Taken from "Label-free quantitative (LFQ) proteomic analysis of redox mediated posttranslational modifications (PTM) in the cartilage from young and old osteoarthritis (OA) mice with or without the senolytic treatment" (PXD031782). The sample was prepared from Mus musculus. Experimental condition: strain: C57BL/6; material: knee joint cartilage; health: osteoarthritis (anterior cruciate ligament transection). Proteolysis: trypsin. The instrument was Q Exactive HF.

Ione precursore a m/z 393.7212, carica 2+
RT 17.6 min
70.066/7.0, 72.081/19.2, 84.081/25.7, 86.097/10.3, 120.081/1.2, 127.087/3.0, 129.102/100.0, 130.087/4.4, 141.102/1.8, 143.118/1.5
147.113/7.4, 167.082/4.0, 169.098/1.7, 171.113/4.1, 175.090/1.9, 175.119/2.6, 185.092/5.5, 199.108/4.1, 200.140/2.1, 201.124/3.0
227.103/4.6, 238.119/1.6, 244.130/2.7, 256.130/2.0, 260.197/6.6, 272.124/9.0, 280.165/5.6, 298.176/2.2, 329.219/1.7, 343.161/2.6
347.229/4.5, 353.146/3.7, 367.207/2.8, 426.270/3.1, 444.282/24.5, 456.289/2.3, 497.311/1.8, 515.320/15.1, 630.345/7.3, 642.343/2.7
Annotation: y1 +K at 147.113; y2 +L at 260.197; y3 +S at 347.229; y4 +P at 444.282; y5 +A at 515.320; y6 +D at 630.345; b2 +[Carbamidomethyl]-VD at 272.124; b3 +A at 343.161; y1-NH3 at 130.087; y3-H2O at 329.219; y4-H2O at 426.270; y5-H2O at 497.311; a1 at 129.102; a2 at 244.130; int(AP-CO) at 141.102; int(PS-H2O) at 167.082; int(AP) at 169.098; int(PS) at 185.092; int(SL) at 201.124; int(APS-H2O) at 238.119; int(APS) at 256.130; int(PSL-H2O) at 280.165; int(PSL) at 298.176; imm(P) at 70.066; imm(V) at 72.081; imm(K-NH3) at 84.081; imm(L/I) at 86.097
Proposed peptides: {"[Carbamidomethyl]-VDAPSLK": "85%", "something unlisted": "15%"}
PTMs: carbamidomethylation on the N-terminus; Elemental formula: C34H59N9O12; Precursor error: -0.6 ppm; Intensity explained: 88%; From protein: Decorin (Dcn, P28654); Protein positions: 231-237; Organism: Mus musculus; Neutral mass: 785.428 Da; Order not fixed by the main ion series: none